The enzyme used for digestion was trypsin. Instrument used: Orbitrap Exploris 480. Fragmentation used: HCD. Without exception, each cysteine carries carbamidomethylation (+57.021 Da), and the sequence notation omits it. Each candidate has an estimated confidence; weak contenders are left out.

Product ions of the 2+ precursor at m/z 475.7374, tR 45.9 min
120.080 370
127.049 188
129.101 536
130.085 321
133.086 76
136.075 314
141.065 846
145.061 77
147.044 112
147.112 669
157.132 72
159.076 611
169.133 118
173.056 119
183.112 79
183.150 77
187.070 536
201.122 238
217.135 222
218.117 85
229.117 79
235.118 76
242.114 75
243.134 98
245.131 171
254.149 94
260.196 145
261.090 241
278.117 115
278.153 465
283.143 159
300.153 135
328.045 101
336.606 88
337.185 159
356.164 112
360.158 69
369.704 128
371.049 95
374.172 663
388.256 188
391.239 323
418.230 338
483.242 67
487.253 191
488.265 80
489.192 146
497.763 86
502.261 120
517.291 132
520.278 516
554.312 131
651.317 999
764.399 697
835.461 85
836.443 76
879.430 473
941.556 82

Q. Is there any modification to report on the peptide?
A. None.

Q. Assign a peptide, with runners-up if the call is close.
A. ADLMELMK
Conf.: near certain, 99%

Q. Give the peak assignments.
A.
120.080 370 unknown
127.049 188 unknown
129.101 536 y1-H2O
130.085 321 y1-NH3
133.086 76 unknown
136.075 314 unknown
141.065 846 unknown
145.061 77 unknown
147.044 112 unknown
147.112 669 y1
157.132 72 unknown
159.076 611 a2
169.133 118 unknown
173.056 119 unknown
183.112 79 unknown
183.150 77 unknown
187.070 536 b2
201.122 238 internal-DL-CO
217.135 222 internal-LM-CO
218.117 85 unknown
229.117 79 internal-DL
235.118 76 unknown
242.114 75 unknown
243.134 98 internal-EL
245.131 171 internal-LM
254.149 94 unknown
260.196 145 unknown
261.090 241 internal-ME
278.117 115 unknown
278.153 465 y2
283.143 159 unknown
300.153 135 b3
328.045 101 unknown
336.606 88 unknown
337.185 159 unknown
356.164 112 internal-LME-H2O
360.158 69 internal-DLM
369.704 128 unknown
371.049 95 unknown
374.172 663 internal-LME
388.256 188 unknown
391.239 323 y3
418.230 338 unknown
483.242 67 unknown
487.253 191 internal-LMEL
488.265 80 unknown
489.192 146 unknown
497.763 86 unknown
502.261 120 y4-H2O
517.291 132 unknown
520.278 516 y4
554.312 131 unknown
651.317 999 y5
764.399 697 y6
835.461 85 unknown
836.443 76 unknown
879.430 473 y7
941.556 82 unknown

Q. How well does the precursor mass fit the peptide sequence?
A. The mass error is -1.1 ppm, as the calculated m/z is 475.7379.

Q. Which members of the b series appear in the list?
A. b2 and b3.

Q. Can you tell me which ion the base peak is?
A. Peak at m/z 651.317, assigned y5: the last 5 residues (MELMK), charge 1+.